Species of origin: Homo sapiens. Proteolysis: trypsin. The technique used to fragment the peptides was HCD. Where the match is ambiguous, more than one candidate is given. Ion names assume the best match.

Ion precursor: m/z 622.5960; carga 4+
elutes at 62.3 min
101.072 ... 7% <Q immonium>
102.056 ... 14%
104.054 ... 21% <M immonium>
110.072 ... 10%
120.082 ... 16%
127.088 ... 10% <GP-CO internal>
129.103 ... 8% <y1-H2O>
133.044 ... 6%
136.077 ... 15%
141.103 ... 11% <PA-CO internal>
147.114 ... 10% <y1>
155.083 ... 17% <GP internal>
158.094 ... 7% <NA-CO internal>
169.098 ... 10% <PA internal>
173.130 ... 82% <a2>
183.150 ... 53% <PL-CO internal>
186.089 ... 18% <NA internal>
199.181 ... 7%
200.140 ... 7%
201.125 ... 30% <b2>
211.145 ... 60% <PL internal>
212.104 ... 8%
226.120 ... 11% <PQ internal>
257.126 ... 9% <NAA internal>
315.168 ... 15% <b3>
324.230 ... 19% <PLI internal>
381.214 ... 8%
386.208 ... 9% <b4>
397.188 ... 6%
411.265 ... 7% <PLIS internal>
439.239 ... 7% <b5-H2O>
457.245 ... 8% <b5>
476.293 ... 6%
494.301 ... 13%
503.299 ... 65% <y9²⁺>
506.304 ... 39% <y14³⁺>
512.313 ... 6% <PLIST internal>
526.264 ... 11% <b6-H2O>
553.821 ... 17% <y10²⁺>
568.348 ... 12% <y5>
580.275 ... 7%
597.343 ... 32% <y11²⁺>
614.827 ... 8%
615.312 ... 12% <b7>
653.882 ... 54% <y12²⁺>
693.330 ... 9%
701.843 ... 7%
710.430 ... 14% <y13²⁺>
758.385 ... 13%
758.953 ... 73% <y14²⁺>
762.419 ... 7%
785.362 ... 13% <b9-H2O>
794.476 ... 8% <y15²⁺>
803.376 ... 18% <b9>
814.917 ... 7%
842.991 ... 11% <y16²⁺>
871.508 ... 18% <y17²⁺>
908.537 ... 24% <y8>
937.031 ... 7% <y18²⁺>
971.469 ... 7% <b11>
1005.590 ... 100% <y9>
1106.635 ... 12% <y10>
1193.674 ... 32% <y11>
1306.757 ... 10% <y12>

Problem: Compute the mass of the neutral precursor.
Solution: The m/z less the proton mass (1.00728), all multiplied by 4, is 2486.355 Da.

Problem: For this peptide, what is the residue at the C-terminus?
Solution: Residue: lysine (K).

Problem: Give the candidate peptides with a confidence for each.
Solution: SLNAASAMGPAPLISTPPSRPPQVK
Confidence in the match: confident

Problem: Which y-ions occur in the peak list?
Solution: y1, y5, y8, y9, y10, y11, y12, y13, y14, y15, y16, y17 and y18.

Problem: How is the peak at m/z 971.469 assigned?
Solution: The ion b11 accounts for m/z 971.469: the first 11 residues (SLNAASAMGPA), charge 1+.

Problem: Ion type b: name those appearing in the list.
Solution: b2, b3, b4, b5, b7, b9 and b11.